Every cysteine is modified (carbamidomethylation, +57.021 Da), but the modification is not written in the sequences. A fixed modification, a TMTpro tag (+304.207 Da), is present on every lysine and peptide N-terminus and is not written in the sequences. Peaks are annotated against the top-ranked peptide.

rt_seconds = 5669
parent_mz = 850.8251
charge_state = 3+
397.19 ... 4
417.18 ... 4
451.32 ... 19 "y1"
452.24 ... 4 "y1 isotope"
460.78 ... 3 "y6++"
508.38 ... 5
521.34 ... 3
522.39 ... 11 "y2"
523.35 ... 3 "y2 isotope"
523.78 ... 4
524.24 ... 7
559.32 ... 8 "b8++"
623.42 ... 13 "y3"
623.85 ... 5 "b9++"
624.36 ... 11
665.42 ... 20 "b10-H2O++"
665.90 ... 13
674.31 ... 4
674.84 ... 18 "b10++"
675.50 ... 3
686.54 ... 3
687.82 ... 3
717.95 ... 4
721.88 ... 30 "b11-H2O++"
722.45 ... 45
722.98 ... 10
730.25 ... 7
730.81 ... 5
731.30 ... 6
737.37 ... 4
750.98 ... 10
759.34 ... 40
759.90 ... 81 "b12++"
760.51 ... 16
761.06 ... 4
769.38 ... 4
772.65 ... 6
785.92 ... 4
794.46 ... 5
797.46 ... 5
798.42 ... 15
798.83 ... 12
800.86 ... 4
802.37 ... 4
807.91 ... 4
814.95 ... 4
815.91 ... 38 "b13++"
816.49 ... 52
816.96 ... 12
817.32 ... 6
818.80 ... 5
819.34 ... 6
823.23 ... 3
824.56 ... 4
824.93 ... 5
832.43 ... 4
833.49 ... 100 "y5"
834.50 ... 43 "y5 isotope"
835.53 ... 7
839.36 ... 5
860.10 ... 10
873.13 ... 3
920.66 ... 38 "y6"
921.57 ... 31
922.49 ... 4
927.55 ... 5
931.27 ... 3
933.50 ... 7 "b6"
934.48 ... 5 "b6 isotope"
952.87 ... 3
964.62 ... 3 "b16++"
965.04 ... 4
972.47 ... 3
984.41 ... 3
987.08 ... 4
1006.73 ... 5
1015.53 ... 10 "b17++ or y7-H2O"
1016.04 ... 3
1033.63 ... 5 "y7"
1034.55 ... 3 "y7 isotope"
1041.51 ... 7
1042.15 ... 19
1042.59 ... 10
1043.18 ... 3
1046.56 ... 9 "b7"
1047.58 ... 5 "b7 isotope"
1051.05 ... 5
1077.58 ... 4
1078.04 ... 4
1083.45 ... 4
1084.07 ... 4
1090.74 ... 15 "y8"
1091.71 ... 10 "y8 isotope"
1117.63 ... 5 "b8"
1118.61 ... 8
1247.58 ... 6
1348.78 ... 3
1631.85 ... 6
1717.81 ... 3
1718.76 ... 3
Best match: GLNNTEIAETLGLSPLTAK
How sure: high
Molecular formula: C100[13C]14H194N24[15N]4O36; Precursor mass error: -1.1 ppm; Matched intensity: 48%; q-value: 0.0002; Neutral mass: 2549.453 Da; Order taken from the database: G1-E6, P15-L16

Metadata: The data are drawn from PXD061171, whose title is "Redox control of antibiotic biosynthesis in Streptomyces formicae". The sample was prepared from Streptomyces formicae. Biomass from SFM agar (5 days, cellophane) lysed in SDS, chloroform/methanol precipitation, trypsin digestion in SDC, TMT16plex labelling, pooled, high-pH reversed-phase fractionation, LC-MS/MS on Orbitrap Eclipse. Sample conditions: material: whole-cell biomass; medium: SFM agar; time: 5 days growth. The sample was digested using trypsin. Mass spectrometer Orbitrap Eclipse, fragmentation CID. Fragment m/z values are accurate only to about 0.5.